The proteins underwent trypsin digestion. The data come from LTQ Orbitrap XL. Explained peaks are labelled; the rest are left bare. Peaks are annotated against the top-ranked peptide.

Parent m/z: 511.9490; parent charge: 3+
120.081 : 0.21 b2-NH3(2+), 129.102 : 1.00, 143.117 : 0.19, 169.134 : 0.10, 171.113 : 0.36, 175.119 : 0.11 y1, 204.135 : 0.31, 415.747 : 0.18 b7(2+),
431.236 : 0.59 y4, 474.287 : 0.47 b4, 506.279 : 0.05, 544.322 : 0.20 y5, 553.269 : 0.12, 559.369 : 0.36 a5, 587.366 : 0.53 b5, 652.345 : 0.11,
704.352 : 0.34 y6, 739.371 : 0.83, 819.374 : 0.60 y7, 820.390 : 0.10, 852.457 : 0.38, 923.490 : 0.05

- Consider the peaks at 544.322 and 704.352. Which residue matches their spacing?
  Gap 160.030: cysteine (C) with carbamidomethylation, residue mass 160.031.

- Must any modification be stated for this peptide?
  Yes, as follows: carbamidomethylation on C8.

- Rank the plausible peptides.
  RVAFIKDC(+57.02)LANAR, 99%
Probably co-isolated: VAISVQSYR/2 at m/z 511.79, with 171.113 -> b2, 553.269 -> y4, 652.345 -> y5, 739.371 -> y6, 852.457 -> y7, 923.490 -> y8